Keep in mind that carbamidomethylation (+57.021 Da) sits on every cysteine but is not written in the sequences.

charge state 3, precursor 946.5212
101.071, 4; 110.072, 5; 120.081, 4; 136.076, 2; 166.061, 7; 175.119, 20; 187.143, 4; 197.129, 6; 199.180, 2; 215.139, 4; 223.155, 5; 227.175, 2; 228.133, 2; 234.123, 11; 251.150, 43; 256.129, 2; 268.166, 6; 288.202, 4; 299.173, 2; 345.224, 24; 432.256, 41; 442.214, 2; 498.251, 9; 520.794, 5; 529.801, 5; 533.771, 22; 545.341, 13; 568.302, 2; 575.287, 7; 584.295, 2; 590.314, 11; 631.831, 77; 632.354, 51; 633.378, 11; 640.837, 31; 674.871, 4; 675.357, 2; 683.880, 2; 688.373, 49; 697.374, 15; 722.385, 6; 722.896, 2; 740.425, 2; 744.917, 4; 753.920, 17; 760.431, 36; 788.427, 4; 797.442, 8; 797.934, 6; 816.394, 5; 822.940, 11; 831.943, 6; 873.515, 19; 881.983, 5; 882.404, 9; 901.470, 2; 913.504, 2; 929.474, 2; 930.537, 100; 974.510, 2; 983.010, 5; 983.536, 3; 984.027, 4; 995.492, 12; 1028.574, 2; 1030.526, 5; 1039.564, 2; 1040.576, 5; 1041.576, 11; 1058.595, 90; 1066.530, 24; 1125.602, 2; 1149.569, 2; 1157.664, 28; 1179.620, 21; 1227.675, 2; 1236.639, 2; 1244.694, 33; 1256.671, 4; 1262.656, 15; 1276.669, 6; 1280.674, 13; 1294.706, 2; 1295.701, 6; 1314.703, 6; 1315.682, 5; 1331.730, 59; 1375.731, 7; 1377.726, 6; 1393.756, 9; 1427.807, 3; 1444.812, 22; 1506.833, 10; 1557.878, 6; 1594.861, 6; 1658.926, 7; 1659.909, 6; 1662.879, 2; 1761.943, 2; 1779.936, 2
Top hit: LHPSSSLCLALTLLSSVQGLQSISGLR (99%)
Monoisotopic mass: 2836.5481 Da | Error: -2.2 ppm | Protein: Trafficking protein particle complex subunit 13 (TRAPPC13, A5PLN9) | Protein's organism: Homo sapiens
Peak labels:
175.119	y1
288.202	y2
345.224	y3
432.256	y4
545.341	y5
760.431	y7
873.515	y8
930.537	y9
1058.595	y10
529.801	y10++
1157.664	y11
1244.694	y12
1331.730	y13
1444.812	y14
1557.878	y15
1658.926	y16
251.150	b2
722.385	b7
882.404	b8
995.492	b9
498.251	b9++
1066.530	b10
533.771	b10++
1179.620	b11
590.314	b11++
1280.674	b12
640.837	b12++
1393.756	b13
697.374	b13++
1506.833	b14
753.920	b14++
797.442	b15++
1039.564	b20++
913.504	y9-NH3
1040.576	y10-H2O
1041.576	y10-NH3
520.794	y10-H2O++
1227.675	y12-NH3
1314.703	y13-NH3
1262.656	b12-H2O
631.831	b12-H2O++
1375.731	b13-H2O
688.373	b13-H2O++
744.917	b14-H2O++
788.427	b15-H2O++
1662.879	b16-H2O
831.943	b16-H2O++
1761.943	b17-H2O
974.510	b19-NH3++
223.155	a2
187.143	internal LT-CO
197.129	internal LT-H2O
199.180	internal LL-CO
215.139	internal LT
227.175	internal LL
228.133	internal VQ
299.173	internal QGL
101.071	imm Q
110.072	imm H

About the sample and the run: Species: Homo sapiens. Sample details: extract: K-GG peptide immunoprecipitation; dose: 15 mg protein input. Protease for the digest: trypsin. The data were collected using HCD fragmentation.